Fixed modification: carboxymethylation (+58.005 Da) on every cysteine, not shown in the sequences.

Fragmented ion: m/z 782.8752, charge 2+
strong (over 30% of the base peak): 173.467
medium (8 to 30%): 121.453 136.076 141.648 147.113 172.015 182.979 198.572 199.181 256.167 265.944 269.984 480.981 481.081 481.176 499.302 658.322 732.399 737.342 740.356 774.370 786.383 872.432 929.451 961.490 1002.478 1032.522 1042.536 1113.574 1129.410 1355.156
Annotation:
* 147.113 = y(1) +K
* 872.432 = y(7)
* 1042.536 = y(9) +LG
* 1113.574 = y(10) +A
* 929.451 = b(9)
* 774.370 = p-NH3++
* 136.076 = immonium Y
Peptide call: YSNSALGHVNCTIK
Probability: 90%
Modified residues: only the fixed ones; Formula: C66H105N19O23S; Precursor mass error: +0.5 ppm; Intensity explained: 23%; Cleavages seen: 5 of 13; Taxon: Homo sapiens; Precursor neutral mass: 1563.736 Da; Residues the ladder does not order: Y1-S4, L6-G7, H8-V9, N10-I13

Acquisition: The sample is from Homo sapiens. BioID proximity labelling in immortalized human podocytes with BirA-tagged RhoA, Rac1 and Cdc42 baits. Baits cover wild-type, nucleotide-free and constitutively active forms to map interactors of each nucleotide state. Sample details: material: immortalized podocytes, streptavidin pulldown; treatment: BioID bait Cdc42; genotype: wild type. Protease for the digest: trypsin. Spectra were acquired on Orbitrap Fusion.